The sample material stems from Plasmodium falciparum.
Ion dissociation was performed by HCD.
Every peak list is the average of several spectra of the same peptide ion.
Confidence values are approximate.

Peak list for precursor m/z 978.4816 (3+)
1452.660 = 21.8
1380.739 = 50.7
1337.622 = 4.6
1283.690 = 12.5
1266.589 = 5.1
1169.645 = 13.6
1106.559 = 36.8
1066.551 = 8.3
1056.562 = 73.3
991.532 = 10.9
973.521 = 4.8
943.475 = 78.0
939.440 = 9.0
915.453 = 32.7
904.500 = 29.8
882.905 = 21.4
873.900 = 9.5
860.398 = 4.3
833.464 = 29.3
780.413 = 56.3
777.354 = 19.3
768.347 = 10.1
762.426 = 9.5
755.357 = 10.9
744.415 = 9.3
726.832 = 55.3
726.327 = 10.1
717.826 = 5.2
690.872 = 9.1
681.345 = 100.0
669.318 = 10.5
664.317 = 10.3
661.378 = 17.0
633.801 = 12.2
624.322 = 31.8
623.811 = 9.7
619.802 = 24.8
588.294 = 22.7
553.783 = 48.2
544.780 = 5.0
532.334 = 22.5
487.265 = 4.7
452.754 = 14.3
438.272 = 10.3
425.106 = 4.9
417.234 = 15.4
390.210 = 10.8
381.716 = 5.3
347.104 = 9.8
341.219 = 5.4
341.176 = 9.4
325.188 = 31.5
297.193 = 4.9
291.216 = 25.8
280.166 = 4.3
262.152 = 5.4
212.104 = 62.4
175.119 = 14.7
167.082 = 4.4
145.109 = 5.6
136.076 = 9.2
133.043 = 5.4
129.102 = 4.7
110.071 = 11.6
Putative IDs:
#1 [iTRAQ4plex]-K[iTRAQ4plex]DETAASDC[Carbamidomethyl]ADTPNILYVGPHQSR, confident
Mods: an iTRAQ 4-plex tag on the N-terminus, an iTRAQ 4-plex tag on K1 and carbamidomethylation on C9
Formula: C118[13C]6H197N35[15N]2O43S
Monoisotopic mass: 2932.4229 Da
Matched intensity: 86%
Peak annotations: 110.071: immonium H | 133.043: immonium C(cam) | 136.076: immonium Y | 145.109: whole tag | 175.119: y1 | 212.104: int PN | 262.152: y2 | 325.188: int PNI | 341.176: y6 2+ | 341.219: int NIL | 347.104: int DC[Carbamidomethyl]A | 381.716: b4 2+ | 390.210: y3 | 417.234: b5 2+ | 438.272: int PNIL | 452.754: b6 2+ | 487.265: b7-H2O 2+ | 532.334: b2 | 544.780: b8-H2O 2+ | 553.783: b8 2+ | 624.322: y5 | 633.801: b9 2+ | 661.378: b3 | 664.317: y6-NH3 | 669.318: b10 2+ | 681.345: y6 | 690.872: y12 2+ | 717.826: b11-H2O 2+ | 726.832: b11 2+ | 744.415: b4-H2O | 762.426: b4 | 768.347: b12-H2O 2+ | 777.354: b12 2+ | 780.413: y7 | 833.464: b5 | 873.900: b14-H2O 2+ | 882.905: b14 2+ | 904.500: b6 | 939.440: b15 2+ | 943.475: y8 | 973.521: b7-H2O | 991.532: b7 | 1056.562: y9 | 1106.559: b8 | 1169.645: y10 | 1266.589: b9 | 1283.690: y11 | 1337.622: b10 | 1380.739: y12 | 1452.660: b11